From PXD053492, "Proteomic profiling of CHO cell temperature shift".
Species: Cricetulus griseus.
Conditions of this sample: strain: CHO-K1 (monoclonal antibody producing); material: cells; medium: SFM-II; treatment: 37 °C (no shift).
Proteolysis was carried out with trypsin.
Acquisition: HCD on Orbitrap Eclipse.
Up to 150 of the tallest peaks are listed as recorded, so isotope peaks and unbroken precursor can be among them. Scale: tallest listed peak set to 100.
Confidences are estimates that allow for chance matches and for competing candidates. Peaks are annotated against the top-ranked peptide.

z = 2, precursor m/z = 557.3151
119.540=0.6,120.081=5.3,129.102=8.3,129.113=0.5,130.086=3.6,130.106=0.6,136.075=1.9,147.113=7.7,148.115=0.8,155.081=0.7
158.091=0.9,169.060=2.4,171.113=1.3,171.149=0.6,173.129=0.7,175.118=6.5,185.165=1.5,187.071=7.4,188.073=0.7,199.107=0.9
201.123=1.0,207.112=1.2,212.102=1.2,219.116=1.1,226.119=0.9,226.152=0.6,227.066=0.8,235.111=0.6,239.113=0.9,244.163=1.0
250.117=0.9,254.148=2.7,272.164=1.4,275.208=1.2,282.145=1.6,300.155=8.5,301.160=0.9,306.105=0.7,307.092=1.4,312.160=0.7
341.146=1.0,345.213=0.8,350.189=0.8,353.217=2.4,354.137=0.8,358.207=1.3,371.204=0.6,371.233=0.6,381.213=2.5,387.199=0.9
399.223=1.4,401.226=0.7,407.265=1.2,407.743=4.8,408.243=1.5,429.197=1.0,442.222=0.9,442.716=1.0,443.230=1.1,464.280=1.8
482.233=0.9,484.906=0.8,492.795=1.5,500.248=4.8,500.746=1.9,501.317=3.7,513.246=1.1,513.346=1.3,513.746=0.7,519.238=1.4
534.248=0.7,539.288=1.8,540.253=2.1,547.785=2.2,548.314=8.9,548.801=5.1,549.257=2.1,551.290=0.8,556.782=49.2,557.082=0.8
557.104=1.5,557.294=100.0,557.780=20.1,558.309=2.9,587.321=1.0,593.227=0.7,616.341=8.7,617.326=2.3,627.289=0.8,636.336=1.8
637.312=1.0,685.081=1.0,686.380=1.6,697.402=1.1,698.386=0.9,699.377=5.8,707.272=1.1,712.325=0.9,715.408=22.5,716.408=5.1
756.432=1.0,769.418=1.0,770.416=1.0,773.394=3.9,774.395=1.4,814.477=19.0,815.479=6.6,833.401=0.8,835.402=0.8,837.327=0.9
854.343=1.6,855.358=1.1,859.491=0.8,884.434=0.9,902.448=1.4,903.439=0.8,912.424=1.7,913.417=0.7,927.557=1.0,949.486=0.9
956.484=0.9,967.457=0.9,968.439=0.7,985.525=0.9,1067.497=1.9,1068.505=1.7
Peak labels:
m/z 147.11: y(1) +K
m/z 345.21: y(3) +PT
m/z 501.32: y(4) +R
m/z 616.34: y(5) +D
m/z 715.41: y(6) +V
m/z 358.21: y(6)^2
m/z 814.48: y(7) +V
m/z 407.74: y(7)^2
m/z 927.56: y(8) +I
m/z 464.28: y(8)^2
m/z 492.80: y(9)^2 +G
m/z 187.07: b(2) +EG
m/z 300.16: b(3) +I
m/z 399.22: b(4) +V
m/z 769.42: b(7) +VDR
m/z 129.10: y(1)-H2O
m/z 130.09: y(1)-NH3
m/z 697.40: y(6)-H2O
m/z 698.39: y(6)-NH3
m/z 169.06: b(2)-H2O
m/z 282.15: b(3)-H2O
m/z 381.21: b(4)-H2O
m/z 272.16: a(3)
m/z 548.31: prec-H2O^2
m/z 548.80: prec-NH3^2
m/z 171.11: internal GI
m/z 199.11: internal PT
m/z 371.20: internal VDR
m/z 129.11: Imm-R
m/z 130.11: y(1)-H2O+i
m/z 148.12: y(1)+i
m/z 188.07: b(2)+i
m/z 301.16: b(3)+i
m/z 408.24: y(7)^2+i
m/z 716.41: y(6)+i
m/z 770.42: b(7)+i
m/z 815.48: y(7)+i
Suggested sequence: EGIVVDRPTK, 99%
Mods: none | Chemical formula: C48H84N14O16 | Matched intensity: 34% | Backbone bonds with an ion: 8 of 9 | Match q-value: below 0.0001 | Precursor neutral mass: 1112.616 Da | Order not shown by the fragments: P8-T9